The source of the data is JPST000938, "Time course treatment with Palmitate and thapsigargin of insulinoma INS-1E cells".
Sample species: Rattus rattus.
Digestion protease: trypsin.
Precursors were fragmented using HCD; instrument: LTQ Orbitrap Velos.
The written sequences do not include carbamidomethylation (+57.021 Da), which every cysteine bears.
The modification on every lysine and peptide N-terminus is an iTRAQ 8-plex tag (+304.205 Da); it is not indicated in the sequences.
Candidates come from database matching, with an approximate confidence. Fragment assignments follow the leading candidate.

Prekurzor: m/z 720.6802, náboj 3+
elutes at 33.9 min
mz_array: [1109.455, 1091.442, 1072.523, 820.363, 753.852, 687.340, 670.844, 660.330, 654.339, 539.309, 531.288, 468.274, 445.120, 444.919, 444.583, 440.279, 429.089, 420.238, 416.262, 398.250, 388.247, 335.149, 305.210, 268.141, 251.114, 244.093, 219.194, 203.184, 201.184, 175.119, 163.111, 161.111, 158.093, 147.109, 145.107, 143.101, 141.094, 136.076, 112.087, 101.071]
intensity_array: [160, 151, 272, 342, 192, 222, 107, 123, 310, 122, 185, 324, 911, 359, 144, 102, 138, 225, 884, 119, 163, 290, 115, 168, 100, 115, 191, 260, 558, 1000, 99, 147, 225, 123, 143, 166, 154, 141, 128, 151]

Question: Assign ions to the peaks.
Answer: 101.071 -> Imm-Q, 112.087 -> Imm-R-NH3, 136.076 -> Imm-Y, 158.093 -> y1-NH3, 175.119 -> y1, 244.093 -> internal DQ, 305.210 -> whole tag, 398.250 -> y3-H2O, 416.262 -> y3, 440.279 -> a1, 468.274 -> b1, 531.288 -> y4, 539.309 -> b2, 654.339 -> b3, 660.330 -> y5, 670.844 -> b9++, 753.852 -> y12++, 820.363 -> y6, 1091.442 -> y9-H2O, 1109.455 -> y9

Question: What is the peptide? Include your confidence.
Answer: YADQRLSSDCEDQIR
Confidence: 0.99
Alternatives: none

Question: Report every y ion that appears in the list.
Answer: y1, y3, y4, y5, y6, y9 and y12.

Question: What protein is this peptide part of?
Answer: Golgi apparatus protein 1 (Glg1, Q62638, Rattus norvegicus), residues 967 to 981.

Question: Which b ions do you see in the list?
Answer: b1, b2, b3 and b9.

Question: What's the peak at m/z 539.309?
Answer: At m/z 539.309 the ion is b2, which denotes the first 2 residues (YA), charge 1+.